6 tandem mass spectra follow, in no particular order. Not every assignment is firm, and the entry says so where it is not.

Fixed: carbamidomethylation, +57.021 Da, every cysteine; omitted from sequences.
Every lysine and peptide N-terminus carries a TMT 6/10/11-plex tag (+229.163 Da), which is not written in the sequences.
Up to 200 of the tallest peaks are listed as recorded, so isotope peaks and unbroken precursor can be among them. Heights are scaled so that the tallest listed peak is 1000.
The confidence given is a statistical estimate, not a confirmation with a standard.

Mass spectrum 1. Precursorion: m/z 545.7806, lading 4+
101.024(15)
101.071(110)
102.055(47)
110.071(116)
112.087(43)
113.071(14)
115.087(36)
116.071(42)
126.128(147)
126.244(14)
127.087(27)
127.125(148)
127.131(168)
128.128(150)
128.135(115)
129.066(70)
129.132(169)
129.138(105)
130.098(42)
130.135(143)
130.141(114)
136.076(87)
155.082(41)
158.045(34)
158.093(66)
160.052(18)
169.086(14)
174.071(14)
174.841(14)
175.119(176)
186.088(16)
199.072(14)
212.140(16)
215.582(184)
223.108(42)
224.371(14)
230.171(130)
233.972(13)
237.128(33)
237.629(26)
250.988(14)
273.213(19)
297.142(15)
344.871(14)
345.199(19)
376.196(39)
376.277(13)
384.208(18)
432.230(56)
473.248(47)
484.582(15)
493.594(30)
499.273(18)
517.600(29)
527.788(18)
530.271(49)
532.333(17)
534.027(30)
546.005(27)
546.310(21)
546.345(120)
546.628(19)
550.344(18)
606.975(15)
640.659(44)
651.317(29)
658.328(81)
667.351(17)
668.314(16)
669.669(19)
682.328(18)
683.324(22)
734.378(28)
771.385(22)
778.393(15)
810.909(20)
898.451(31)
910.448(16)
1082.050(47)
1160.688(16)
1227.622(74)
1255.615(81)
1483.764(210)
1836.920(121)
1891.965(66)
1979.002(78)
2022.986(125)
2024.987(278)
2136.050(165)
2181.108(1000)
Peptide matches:
#1 DQGGAGEGLVRSANGFPYR, 55%
Peak identities:
175.119	y1
345.199	b1
473.248	b2
530.271	b3
658.328	b5
771.385	b14++
158.093	y1-NH3
101.071	Imm-Q
102.055	Imm-E
112.087	Imm-R-NH3
136.076	Imm-Y
126.128	reporter
127.125	reporter
127.131	reporter
128.128	reporter
128.135	reporter
129.132	reporter
129.138	reporter
130.135	reporter
130.141	reporter

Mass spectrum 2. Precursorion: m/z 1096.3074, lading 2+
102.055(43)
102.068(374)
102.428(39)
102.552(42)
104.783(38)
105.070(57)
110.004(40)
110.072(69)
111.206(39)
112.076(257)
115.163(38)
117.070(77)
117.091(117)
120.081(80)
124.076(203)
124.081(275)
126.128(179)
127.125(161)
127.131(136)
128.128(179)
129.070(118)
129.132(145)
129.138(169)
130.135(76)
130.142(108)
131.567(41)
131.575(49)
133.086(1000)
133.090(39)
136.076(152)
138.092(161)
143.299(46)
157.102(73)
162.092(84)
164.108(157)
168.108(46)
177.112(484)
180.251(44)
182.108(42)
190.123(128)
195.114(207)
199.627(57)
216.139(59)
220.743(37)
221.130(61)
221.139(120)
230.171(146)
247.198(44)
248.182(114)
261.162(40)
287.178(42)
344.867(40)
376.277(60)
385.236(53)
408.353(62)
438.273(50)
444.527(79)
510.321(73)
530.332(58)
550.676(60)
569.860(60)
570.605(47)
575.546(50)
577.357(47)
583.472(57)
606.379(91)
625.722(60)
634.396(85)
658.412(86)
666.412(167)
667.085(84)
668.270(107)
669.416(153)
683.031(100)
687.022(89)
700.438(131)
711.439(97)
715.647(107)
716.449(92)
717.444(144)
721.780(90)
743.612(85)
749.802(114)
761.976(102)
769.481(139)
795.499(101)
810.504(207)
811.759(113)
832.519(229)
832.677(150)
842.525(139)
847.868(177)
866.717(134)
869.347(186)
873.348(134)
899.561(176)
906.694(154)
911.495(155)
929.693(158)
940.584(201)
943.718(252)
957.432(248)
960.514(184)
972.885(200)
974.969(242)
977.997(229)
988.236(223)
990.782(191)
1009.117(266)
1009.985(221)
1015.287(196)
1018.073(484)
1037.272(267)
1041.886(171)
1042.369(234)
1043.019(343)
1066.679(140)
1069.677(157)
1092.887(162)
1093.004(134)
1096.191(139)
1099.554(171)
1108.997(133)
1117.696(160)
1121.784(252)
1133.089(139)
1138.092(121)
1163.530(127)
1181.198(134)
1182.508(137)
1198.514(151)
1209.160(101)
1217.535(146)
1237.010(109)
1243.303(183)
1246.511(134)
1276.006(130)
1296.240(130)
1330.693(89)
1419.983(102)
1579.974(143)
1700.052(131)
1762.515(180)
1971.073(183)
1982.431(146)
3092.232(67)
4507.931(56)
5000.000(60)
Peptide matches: no confident match

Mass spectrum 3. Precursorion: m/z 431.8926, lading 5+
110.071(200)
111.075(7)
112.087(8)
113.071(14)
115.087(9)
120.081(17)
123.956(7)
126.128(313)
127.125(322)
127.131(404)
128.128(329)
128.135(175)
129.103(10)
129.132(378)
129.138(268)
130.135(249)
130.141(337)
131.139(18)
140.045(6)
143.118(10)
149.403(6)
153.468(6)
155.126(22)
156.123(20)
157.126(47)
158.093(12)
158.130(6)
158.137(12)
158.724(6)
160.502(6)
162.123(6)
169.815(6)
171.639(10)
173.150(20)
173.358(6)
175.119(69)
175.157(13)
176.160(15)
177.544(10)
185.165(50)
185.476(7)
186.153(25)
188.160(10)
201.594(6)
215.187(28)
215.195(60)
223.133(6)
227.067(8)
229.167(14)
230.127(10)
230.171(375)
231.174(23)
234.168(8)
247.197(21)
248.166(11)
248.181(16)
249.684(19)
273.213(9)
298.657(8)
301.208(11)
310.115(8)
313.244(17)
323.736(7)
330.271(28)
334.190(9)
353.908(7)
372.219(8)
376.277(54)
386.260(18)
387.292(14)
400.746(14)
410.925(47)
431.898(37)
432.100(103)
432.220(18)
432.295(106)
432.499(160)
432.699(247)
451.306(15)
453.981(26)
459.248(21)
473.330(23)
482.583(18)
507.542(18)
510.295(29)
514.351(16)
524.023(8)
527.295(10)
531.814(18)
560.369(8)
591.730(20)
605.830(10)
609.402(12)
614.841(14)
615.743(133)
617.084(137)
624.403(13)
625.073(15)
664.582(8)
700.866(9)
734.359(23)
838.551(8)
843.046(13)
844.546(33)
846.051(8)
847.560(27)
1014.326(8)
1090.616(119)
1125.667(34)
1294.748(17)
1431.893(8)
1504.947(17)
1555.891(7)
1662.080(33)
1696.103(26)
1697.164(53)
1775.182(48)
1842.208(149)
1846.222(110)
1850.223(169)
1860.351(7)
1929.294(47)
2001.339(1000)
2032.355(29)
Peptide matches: no reliable match

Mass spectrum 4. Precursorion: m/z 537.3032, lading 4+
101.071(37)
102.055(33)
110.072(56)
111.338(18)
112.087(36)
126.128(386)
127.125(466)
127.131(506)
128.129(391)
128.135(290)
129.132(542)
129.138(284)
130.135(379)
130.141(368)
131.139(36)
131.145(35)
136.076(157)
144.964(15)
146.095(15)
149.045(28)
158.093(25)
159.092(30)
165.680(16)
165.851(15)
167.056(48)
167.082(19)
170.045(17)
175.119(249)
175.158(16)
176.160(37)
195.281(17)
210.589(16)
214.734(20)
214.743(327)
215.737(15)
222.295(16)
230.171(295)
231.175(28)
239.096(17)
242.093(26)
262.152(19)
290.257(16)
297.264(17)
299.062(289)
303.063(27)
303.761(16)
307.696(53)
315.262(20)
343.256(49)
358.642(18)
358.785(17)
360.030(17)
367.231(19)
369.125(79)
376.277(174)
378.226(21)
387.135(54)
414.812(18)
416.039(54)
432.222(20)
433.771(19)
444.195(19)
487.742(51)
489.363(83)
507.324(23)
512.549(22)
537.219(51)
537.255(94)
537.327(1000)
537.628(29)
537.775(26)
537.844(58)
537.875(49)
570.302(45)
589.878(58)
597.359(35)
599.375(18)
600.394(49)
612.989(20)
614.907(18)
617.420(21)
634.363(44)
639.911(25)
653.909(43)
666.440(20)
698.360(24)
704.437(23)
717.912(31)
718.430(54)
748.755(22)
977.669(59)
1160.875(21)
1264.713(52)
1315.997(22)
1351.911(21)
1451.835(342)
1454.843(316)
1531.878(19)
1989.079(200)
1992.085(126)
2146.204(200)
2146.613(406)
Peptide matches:
#1 IRDWYQKQGPGPSR, 75%
Peak identities:
175.119	y1
262.152	y2
570.302	y6
698.360	y7
343.256	b1
307.696	b3++
158.093	y1-NH3
597.359	b3-NH3
315.262	a1
2146.204	parent
101.071	Imm-Q
112.087	Imm-R-NH3
136.076	Imm-Y
159.092	Imm-W
230.171	whole tag
126.128	reporter
127.125	reporter
127.131	reporter
128.129	reporter
128.135	reporter
129.132	reporter
129.138	reporter
130.135	reporter
130.141	reporter
131.139	reporter
131.145	reporter
231.175	whole tag M+1

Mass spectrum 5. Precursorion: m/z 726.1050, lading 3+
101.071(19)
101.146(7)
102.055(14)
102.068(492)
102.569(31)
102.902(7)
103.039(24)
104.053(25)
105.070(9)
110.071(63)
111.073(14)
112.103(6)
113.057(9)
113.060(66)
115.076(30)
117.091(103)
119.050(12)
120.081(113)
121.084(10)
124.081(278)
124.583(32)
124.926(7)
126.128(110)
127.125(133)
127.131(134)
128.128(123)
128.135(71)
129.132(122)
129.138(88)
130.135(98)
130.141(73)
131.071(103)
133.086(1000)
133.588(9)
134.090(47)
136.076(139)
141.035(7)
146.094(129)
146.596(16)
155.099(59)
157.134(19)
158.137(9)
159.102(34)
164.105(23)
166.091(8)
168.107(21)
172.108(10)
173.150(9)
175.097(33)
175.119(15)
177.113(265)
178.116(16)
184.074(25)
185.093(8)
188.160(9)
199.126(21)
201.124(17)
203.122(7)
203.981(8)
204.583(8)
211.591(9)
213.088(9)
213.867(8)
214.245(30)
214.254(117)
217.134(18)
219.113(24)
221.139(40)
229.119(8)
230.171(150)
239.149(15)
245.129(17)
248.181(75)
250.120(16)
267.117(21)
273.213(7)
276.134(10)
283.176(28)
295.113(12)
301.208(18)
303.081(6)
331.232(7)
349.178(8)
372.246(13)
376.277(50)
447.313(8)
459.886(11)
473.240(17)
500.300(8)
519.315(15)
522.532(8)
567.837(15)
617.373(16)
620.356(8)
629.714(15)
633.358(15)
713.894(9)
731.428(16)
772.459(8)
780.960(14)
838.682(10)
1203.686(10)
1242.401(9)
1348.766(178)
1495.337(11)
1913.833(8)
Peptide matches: unassigned

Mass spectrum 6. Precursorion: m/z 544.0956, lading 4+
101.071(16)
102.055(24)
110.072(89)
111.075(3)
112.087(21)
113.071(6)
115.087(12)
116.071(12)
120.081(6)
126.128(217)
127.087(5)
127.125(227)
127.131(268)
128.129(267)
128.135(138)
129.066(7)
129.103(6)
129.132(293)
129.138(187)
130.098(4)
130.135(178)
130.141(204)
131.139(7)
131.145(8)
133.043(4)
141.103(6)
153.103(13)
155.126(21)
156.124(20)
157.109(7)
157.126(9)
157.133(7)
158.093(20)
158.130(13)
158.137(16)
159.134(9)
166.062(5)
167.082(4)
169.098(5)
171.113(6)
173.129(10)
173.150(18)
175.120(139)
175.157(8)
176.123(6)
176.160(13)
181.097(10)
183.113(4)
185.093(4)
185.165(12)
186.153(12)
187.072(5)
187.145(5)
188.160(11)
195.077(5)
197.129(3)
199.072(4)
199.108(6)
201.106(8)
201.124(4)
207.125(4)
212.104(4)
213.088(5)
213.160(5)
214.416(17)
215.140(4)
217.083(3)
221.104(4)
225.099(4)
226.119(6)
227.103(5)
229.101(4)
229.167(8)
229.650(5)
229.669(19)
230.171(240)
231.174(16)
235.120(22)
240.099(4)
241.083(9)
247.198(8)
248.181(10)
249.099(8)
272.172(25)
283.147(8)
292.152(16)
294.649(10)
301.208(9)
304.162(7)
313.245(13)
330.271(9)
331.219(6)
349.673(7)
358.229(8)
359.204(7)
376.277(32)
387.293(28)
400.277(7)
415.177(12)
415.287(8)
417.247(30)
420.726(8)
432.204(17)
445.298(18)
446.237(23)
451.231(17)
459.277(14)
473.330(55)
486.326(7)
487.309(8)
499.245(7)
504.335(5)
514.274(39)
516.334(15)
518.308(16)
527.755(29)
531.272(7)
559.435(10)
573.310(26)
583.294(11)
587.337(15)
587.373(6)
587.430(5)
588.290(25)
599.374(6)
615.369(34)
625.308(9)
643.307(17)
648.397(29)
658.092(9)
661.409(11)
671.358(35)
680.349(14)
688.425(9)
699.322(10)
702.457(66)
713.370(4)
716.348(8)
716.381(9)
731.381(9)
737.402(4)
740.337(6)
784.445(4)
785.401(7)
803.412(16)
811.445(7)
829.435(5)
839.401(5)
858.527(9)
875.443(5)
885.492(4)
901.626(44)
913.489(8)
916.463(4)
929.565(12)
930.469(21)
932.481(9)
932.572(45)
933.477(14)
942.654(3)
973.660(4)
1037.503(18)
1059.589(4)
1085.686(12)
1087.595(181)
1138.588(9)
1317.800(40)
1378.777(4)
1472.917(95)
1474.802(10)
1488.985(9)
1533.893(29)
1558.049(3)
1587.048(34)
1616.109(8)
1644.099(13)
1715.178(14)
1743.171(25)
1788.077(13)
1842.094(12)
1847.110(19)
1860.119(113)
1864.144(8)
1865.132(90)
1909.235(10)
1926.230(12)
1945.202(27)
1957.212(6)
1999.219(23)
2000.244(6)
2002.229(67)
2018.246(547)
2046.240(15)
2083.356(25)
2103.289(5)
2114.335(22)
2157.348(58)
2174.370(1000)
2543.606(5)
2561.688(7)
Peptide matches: no peptide assigned

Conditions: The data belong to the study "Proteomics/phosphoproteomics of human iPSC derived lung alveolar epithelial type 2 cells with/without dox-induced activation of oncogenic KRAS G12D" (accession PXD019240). Species sampled: Homo sapiens. The enzyme used for digestion was trypsin. What were the spectra measured on? Q Exactive HF-X. Note that fragments of known charge are reported as if singly charged.